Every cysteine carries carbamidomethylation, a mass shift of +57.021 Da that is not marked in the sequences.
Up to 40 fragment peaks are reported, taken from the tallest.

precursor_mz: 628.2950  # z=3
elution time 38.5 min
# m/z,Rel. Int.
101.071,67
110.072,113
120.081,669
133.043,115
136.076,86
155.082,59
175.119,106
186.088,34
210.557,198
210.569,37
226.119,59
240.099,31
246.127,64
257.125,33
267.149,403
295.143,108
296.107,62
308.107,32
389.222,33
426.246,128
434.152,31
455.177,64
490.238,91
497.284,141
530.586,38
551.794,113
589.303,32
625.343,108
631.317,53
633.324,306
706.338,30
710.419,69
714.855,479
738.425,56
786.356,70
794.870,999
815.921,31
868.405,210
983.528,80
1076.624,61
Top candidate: FFCYYSGFTEHLRR, 0.99
Formula: C88H119N23O22S
Calculated mass: 1881.8621 Da
Matched intensity: 71%
Bond coverage: 6 of 13
Source protein: Zinc finger protein 37A (ZNF37A, P17032)
Protein's organism: Homo sapiens
Stretches of unproven order: S6-R13
Identified fragments: immonium H = 110.07 | immonium F = 120.08 | immonium C(cam) = 133.04 | immonium Y = 136.08 | y1 = 175.12 | a2 = 267.15 | b2 = 295.14 | int. FC = 308.11 | b3 = 455.18 | y9^2 = 551.79 | y10^2 = 633.32 | y11-NH3^2 = 706.34 | y11^2 = 714.86 | y12-NH3^2 = 786.36 | y12^2 = 794.87 | y13^2 = 868.41

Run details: The biological material was derived from Homo sapiens. Sample conditions: strain: U2OS; material: cells; method: Q Exactive HF; fraction: F6. Proteins were digested with trypsin. MS/MS fragmentation: HCD.